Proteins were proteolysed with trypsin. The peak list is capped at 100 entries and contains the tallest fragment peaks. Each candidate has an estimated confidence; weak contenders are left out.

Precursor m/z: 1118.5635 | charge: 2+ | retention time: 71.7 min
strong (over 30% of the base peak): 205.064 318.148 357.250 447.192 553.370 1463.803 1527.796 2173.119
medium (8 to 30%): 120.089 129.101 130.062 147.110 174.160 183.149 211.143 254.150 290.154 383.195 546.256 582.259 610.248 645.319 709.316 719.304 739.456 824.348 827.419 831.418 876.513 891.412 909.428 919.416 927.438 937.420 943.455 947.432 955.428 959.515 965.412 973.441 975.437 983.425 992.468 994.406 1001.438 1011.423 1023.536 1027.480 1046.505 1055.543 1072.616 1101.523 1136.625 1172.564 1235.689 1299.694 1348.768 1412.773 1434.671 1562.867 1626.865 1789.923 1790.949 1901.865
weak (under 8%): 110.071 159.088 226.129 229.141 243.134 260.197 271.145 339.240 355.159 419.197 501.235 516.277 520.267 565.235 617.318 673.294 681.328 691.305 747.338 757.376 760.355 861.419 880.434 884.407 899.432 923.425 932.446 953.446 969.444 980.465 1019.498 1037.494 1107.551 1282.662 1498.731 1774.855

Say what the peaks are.
147.110 y1; 260.197 y2; 357.250 y3; 553.370 y5; 739.456 y6; 876.513 y7; 1023.536 y8; 1136.625 y9; 1299.694 y10; 1412.773 y11; 1527.796 y12; 1626.865 y13; 1789.923 y14; 205.064 b2; 318.148 b3; 447.192 b4; 610.248 b5; 709.316 b6; 824.348 b7; 937.420 b8; 129.101 y1-H2O; 339.240 y3-H2O; 1235.689 y10-CH4SO; 1282.662 y10-NH3; 1348.768 y11-CH4SO; 1463.803 y12-CH4SO; 1562.867 y13-CH4SO; 254.150 b3-CH4SO; 546.256 b5-CH4SO; 645.319 b6-CH4SO; 691.305 b6-H2O; 760.355 b7-CH4SO; 919.416 b8-H2O; 290.154 a3; 419.197 a4; 582.259 a5; 681.328 a6; 183.149 internal PL-CO; 211.143 internal PL; 243.134 internal LE; 520.267 internal HWPV; 110.071 Imm-H

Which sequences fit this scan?
M(ox)GLEYVDLYLM(ox)HWPVPLK
Est. probability: 0.99